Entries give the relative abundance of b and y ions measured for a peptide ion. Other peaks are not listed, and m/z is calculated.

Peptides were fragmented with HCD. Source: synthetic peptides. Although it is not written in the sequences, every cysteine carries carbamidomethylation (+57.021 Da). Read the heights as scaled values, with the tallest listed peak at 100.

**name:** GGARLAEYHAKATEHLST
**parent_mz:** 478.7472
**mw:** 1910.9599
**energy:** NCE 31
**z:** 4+
m/z|Rel. Int.|Annotation
115.0502|3|b2+
120.0655|34|y1+
207.0975|18|y2+
228.1399|1|b5++
263.6584|3|b6++
320.1816|2|y3+
328.1797|1|b7++
342.1884|6|b4+
409.2194|1|b12+++
419.8789|3|y11+++
455.2725|4|b5+
457.2405|2|y4+
478.2408|14|b9++
479.2536|20|y9++
513.7594|7|b10++
531.6025|100|b15+++
547.7831|6|y10++
569.2971|32|b16+++
577.8069|5|b11++
586.2831|2|y5+
598.3078|29|b17+++
599.9796|4|y16+++
613.3254|5|b12++
618.9868|4|y17+++
629.3148|4|y11++
655.3522|27|b7+
687.3308|1|y6+
693.8361|2|y12++
728.3706|6|b14++
729.3546|3|y13++
758.3679|2|y7+
796.9000|14|b15++
818.4155|12|b8+
955.4744|1|b9+
END

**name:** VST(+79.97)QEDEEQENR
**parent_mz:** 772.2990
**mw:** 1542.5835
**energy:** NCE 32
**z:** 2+
m/z|Rel. Int.|Annotation
175.1190|13|y1+
187.1077|24|b2+
289.1619|34|y2+
368.1217|7|b3+
418.2045|37|y3+
460.1912|1|y7++
496.1803|5|b4+
524.7125|1|y8++
546.2631|51|y4+
588.7418|9|y9++
625.2229|6|b5+
675.3057|55|y5+
679.2488|1|y10++
740.2498|4|b6+
804.3483|47|y6+
869.2924|1|b7+
919.3752|100|y7+
998.3350|1|b8+
1048.4177|100|y8+
1176.4763|34|y9+
1357.4904|3|y10+
1444.5223|2|y11+
END

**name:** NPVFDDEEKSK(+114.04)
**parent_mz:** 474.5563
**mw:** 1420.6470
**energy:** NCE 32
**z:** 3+
m/z|Rel. Int.|Annotation
212.1030|59|b2+
261.1557|13|y1+
311.1714|100|b3+
348.1878|39|y2+
458.2398|11|b4+
476.2827|32|y3+
482.7145|10|y7++
556.2487|8|y8++
573.2667|22|b5+
605.3253|56|y4+
688.2937|23|b6+
734.3679|21|y5+
849.3948|37|y6+
946.3788|7|b8+
964.4218|49|y7+
1111.4902|13|y8+
END

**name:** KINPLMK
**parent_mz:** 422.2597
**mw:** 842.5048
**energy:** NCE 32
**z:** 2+
m/z|Rel. Int.|Annotation
147.1128|100|y1+
278.1533|50|y2+
356.2292|22|b3+
391.2374|11|y3+
453.2820|17|b4+
488.2901|72|y4+
566.3661|20|b5+
602.3331|76|y5+
715.4171|48|y6+
END

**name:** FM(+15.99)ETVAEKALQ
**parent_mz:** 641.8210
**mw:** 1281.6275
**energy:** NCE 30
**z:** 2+
m/z|Rel. Int.|Annotation
147.0764|100|y1+
260.1605|23|y2+
295.1111|78|b2+
331.1976|3|y3+
424.1537|28|b3+
459.2926|23|y4+
512.2444|15|b9++
525.2014|17|b4+
568.2868|10|y10++
568.7864|8|b10++
588.3351|19|y5+
624.2698|8|b5+
659.3723|60|y6+
695.3069|2|b6+
758.4407|31|y7+
824.3495|3|b7+
859.4883|31|y8+
988.5309|53|y9+
1023.4816|16|b9+
1135.5664|5|y10+
1136.5657|17|b10+
END

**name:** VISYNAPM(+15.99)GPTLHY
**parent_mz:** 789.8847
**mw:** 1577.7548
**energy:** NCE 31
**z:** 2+
m/z|Rel. Int.|Annotation
182.0812|3|y1+
213.1598|42|b2+
300.1918|23|b3+
319.1401|17|y2+
432.2242|3|y3+
466.2207|24|y8++
501.7393|5|y9++
533.2719|2|y4+
558.7607|1|y10++
577.2980|3|b5+
630.3246|11|y5+
640.2924|2|y11++
648.3351|8|b6+
687.3461|27|y6+
699.3477|1|b13++
834.3815|7|y7+
931.4342|100|y8+
1002.4713|22|y9+
1116.5143|20|y10+
1279.5776|7|y11+
1366.6096|25|y12+
END

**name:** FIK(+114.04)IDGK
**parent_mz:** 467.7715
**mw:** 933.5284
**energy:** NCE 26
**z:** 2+
m/z|Rel. Int.|Annotation
147.1128|2|y1+
204.1343|24|y2+
261.1598|14|b2+
319.1612|11|y3+
337.6952|3|y5++
394.2372|9|y6++
432.2453|19|y4+
503.2976|11|b3+
616.3817|2|b4+
674.3832|100|y5+
731.4086|7|b5+
787.4672|14|y6+
END

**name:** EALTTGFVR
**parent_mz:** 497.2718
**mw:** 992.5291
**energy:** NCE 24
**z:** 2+
m/z|Rel. Int.|Annotation
175.1190|9|y1+
201.0870|41|b2+
274.1874|9|y2+
290.1661|2|y5++
314.1711|11|b3+
340.6899|13|y6++
397.2320|7|y7++
415.2187|4|b4+
421.2558|9|y3+
478.2773|87|y4+
579.3250|100|y5+
680.3726|93|y6+
793.4567|33|y7+
864.4938|3|y8+
END

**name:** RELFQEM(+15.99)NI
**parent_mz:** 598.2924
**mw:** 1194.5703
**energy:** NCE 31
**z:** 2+
m/z|Rel. Int.|Annotation
132.1019|8|y1+
246.1448|22|y2+
286.1510|14|b2+
337.6847|5|b5++
393.1802|10|y3+
399.2350|37|b3+
402.2060|11|b6++
475.7237|9|b7++
546.3035|83|b4+
674.3621|100|b5+
803.4046|98|b6+
950.4400|49|b7+
1064.4829|24|b8+
END

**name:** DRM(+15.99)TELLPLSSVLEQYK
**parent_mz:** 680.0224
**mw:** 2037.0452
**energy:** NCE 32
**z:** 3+
m/z|Rel. Int.|Annotation
147.1128|10|y1+
310.1761|11|y2+
325.1341|6|b5++
381.6762|7|b6++
438.2347|17|y3+
486.7446|18|b8++
520.2184|1|b4+
543.2866|3|b9++
567.2773|18|y4+
582.3190|30|y10++
586.8026|1|b10++
649.2610|29|b5+
679.8528|9|b12++
680.3614|64|y5+
762.3451|72|b6+
779.4298|14|y6+
866.4618|21|y7+
875.4291|100|b7+
953.4938|56|y8+
1066.5779|12|y9+
1085.5659|3|b9+
1163.6306|34|y10+
1259.6300|2|b11+
END

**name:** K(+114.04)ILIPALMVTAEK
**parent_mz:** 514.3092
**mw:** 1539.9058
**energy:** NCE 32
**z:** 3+
m/z|Rel. Int.|Annotation
147.1128|15|y1+
276.1554|9|y2+
291.7023|2|b4++
340.2287|6|b5++
347.1925|21|y3+
356.2292|10|b2+
375.7473|3|b6++
396.2202|10|y7++
448.2402|66|y4+
469.3133|41|b3+
480.2652|28|y9++
547.3086|80|y5+
582.3973|90|b4+
678.3491|100|y6+
750.4872|88|b6+
791.4332|47|y7+
862.4703|22|y8+
863.5713|34|b7+
959.5230|27|y9+
994.6118|5|b8+
END

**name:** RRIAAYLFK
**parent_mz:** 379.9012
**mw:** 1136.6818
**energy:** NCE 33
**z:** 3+
m/z|Rel. Int.|Annotation
147.1128|25|y1+
157.1084|3|b2++
204.1363|2|y3++
249.1690|4|b4++
284.6875|25|b5++
294.1812|9|y2+
366.2192|100|b6++
407.2653|2|y3+
422.7612|44|b7++
496.2954|5|b8++
497.3307|2|b4+
568.3678|11|b5+
570.3286|1|y4+
641.3657|1|y5+
731.4311|31|b6+
844.5152|9|b7+
END